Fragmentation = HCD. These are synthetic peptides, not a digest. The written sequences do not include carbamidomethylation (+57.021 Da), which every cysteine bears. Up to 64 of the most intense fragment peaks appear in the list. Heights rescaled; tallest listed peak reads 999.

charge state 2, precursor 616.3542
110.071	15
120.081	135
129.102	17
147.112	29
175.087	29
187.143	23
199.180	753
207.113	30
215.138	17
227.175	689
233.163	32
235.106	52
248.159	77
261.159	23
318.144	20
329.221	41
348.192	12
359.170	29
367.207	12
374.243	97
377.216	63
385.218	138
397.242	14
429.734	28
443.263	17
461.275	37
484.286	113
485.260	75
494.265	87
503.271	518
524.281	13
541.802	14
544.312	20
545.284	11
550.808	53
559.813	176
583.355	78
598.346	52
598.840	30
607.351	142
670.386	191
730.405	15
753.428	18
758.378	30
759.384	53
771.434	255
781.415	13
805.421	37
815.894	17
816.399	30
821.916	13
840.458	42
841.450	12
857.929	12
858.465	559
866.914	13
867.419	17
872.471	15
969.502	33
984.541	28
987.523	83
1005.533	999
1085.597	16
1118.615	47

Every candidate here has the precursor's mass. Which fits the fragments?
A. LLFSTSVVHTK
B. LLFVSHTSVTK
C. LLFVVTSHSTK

LLFSTSVVHTK, labeled A.

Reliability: confident
Fragment matches:
| m/z | ion |
|---|---|
| 147.112 | y1 |
| 248.159 | y2 |
| 385.218 | y3 |
| 484.286 | y4 |
| 583.355 | y5 |
| 670.386 | y6 |
| 771.434 | y7 |
| 858.465 | y8 |
| 429.734 | y8 2+ |
| 1005.533 | y9 |
| 503.271 | y9 2+ |
| 1118.615 | y10 |
| 559.813 | y10 2+ |
| 227.175 | b2 |
| 374.243 | b3 |
| 461.275 | b4 |
| 984.541 | b9 |
| 1085.597 | b10 |
| 129.102 | y1-H2O |
| 367.207 | y3-H2O |
| 753.428 | y7-H2O |
| 377.216 | y7-H2O 2+ |
| 840.458 | y8-H2O |
| 987.523 | y9-H2O |
| 494.265 | y9-H2O 2+ |
| 550.808 | y10-H2O 2+ |
| 443.263 | b4-H2O |
| 544.312 | b5-H2O |
| 730.405 | b7-H2O |
| 199.180 | a2 |
| 607.351 | prec-H2O 2+ |
| 207.113 | int FS-CO |
| 233.163 | int LF-CO |
| 235.106 | int FS |
| 261.159 | int LF |
| 348.192 | int LFS |
| 110.071 | immonium H |
| 120.081 | immonium F |